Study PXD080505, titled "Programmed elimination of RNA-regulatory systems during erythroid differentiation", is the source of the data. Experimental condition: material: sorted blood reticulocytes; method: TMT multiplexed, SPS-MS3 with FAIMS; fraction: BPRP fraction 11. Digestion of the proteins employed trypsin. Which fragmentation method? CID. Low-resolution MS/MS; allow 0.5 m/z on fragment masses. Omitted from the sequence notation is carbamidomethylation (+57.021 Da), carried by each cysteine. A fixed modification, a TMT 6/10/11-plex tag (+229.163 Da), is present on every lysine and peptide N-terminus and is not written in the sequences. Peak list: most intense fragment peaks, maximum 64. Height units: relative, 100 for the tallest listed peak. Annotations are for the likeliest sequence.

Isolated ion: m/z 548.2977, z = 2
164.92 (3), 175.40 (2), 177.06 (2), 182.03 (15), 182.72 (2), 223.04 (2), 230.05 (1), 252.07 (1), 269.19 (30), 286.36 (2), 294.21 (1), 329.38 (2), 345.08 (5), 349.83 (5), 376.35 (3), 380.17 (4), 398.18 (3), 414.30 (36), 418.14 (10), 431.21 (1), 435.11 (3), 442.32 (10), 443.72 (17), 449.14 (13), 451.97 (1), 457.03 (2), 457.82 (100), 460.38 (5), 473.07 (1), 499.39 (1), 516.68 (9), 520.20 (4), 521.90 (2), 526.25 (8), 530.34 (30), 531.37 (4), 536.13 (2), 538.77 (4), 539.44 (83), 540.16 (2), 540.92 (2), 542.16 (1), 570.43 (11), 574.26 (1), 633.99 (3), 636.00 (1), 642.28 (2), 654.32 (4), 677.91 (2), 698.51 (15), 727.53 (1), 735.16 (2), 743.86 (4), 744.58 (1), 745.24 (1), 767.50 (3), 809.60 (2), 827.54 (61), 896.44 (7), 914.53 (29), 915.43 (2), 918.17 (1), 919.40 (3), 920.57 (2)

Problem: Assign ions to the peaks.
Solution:
- 182.03: y1
- 269.19: y2
- 398.18: y3
- 526.25: y4
- 654.32: y5
- 767.50: y6
- 442.32: b2
- 570.43: b3
- 698.51: b4
- 827.54: b5
- 914.53: b6
- 380.17: y3-H2O
- 809.60: b5-H2O
- 414.30: a2
- 539.44: prec-H2O++
- 915.43: b6 iso1

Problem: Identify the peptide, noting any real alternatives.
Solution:
#1 VIQQESY	0.99